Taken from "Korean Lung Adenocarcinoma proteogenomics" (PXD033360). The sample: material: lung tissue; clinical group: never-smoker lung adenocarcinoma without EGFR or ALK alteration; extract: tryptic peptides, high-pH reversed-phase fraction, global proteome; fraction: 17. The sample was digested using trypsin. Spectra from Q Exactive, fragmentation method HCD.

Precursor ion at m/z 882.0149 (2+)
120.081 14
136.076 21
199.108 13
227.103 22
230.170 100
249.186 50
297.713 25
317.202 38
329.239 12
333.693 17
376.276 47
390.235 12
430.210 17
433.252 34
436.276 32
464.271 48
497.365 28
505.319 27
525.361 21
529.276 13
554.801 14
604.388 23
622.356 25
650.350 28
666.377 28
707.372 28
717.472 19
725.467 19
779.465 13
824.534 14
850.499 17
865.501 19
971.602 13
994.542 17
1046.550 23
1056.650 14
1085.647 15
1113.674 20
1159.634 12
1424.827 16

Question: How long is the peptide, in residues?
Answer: Peptide length = 11 residues.

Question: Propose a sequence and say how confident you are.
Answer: [+229.1629]-SFWGPLELVEK[+229.1629]
Conf.: almost certain

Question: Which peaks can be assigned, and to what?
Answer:
| m/z | ion |
|---|---|
| 376.276 | y1 |
| 505.319 | y2 |
| 604.388 | y3 |
| 717.472 | y4 |
| 1056.650 | y7 |
| 1113.674 | y8 |
| 317.202 | b1 |
| 464.271 | b2 |
| 650.350 | b3 |
| 707.372 | b4 |
| 1046.550 | b7 |
| 1159.634 | b8 |
| 436.276 | a2 |
| 622.356 | a3 |
| 120.081 | imm F |
| 230.170 | whole tag |

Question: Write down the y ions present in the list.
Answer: y1, y2, y3, y4, y7 and y8.

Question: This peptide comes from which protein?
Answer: Protein RUFY3 (RUFY3, Q7L099), residues 128 to 138.

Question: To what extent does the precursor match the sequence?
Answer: Theory gives m/z 882.0108; the error is then +4.6 ppm.

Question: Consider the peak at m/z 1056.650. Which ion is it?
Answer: The ion at m/z 1056.650 is y7, corresponding to the last 7 residues (PLELVEK), charge 1+.